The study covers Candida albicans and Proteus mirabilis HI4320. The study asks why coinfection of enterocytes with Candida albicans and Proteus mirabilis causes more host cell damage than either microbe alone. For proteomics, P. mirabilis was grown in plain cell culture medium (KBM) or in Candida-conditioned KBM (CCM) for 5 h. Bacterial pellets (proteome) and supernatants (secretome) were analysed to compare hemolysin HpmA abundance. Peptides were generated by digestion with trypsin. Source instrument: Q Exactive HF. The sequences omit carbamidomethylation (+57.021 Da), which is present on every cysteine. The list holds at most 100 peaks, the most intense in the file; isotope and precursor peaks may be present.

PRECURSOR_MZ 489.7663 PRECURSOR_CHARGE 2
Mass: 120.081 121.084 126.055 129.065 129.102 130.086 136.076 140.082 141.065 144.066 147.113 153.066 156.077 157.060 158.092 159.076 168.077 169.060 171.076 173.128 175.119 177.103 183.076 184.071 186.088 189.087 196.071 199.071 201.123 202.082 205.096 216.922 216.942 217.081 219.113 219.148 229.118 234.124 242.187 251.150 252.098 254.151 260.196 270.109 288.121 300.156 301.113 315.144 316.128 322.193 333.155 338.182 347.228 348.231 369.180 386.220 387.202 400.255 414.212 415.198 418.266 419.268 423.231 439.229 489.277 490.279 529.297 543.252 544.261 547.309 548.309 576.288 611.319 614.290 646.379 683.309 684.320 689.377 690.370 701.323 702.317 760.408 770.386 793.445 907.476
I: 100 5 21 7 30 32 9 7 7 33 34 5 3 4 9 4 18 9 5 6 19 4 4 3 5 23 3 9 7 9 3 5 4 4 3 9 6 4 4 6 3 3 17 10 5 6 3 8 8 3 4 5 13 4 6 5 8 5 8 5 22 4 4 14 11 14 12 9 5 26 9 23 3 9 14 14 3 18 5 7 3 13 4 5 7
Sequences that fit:
  QGFVEASLK	99%
Modified residues: none | Elemental formula: C44H71N11O14 | Explained intensity: 57% | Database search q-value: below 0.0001 | Species: Proteus mirabilis | Order taken from the database: Q1-G2
Peak identities: 120.081 = imm F | 147.113 = y1 | 130.086 = y1-NH3 | 129.102 = y1-H2O | 547.309 = y5 | 418.266 = y4 | 168.077 = b2-H2O | 260.196 = y2 | 646.379 = y6 | 347.228 = y3 | 529.297 = y5-H2O | 270.109 = int(EAS-H2O) | 543.252 = b5-H2O | 158.092 = a2 | 614.290 = b6-H2O | 169.060 = b2-NH3 | 548.309 = y5 isotope | 414.212 = b4-H2O | 316.128 = b3-NH3 | 315.144 = b3-H2O | 701.323 = b7-H2O | 201.123 = y4-NH3^2+ | 141.065 = int(AS-H2O) | 229.118 = int(VE) | 300.156 = int(VEA) | 544.261 = b5-H2O isotope | 121.084 = imm F isotope | 186.088 = b2 | 288.121 = int(EAS) | 793.445 = y7 | 400.255 = y4-H2O | 415.198 = b4-NH3 | 419.268 = y4 isotope | 177.103 = int(GF-CO) | 348.231 = y3 isotope | 159.076 = int(AS) | 333.155 = b3 | 242.187 = y2-H2O | 205.096 = int(GF)
Another precursor seems to contribute: DTGSSNFALHTYR, charge 3, m/z 490.23; its peaks: 175.119 = y1 | 217.081 = b2 | 338.182 = y2 | 439.229 = y3 | 576.288 = y4 | 689.377 = y5 | 760.408 = y6 | 907.476 = y7